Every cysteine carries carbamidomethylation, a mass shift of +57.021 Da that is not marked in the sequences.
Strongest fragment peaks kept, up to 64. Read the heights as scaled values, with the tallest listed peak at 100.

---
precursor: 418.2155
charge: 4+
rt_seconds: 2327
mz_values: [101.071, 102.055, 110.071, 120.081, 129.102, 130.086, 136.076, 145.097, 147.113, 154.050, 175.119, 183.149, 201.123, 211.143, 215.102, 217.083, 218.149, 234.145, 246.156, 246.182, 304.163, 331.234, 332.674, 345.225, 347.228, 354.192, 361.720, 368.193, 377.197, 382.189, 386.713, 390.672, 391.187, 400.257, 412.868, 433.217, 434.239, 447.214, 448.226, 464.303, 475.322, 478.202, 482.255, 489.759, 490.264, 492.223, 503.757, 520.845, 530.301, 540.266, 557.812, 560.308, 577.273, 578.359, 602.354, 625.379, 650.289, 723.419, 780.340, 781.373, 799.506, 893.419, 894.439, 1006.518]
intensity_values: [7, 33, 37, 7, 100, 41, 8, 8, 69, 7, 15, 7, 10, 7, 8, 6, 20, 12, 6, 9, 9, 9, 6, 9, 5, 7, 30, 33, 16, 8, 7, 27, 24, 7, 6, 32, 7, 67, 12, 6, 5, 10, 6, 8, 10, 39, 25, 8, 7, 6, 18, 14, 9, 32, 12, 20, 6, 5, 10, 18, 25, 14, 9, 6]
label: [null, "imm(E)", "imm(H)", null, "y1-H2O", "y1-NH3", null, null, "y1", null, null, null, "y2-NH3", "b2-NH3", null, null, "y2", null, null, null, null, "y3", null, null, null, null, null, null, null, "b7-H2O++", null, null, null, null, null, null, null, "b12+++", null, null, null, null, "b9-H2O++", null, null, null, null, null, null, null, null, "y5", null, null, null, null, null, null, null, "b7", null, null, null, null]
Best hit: KVHEETGISENDIAK [strong, 90%]
Chemical formula: C70H116N20O27; Precursor mass error: +0.6 ppm; Share of listed intensity explained: 41%; Cleavages seen: 5 of 14; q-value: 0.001; Neutral mass: 1668.833 Da; Order taken from the database: K1-G7, I8-E10, N11-D12

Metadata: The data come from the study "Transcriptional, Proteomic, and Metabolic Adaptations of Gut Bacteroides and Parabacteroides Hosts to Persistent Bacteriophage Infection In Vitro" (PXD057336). Protein digestion was performed with trypsin. MS2 spectra: HCD, acquired on Orbitrap Exploris 480.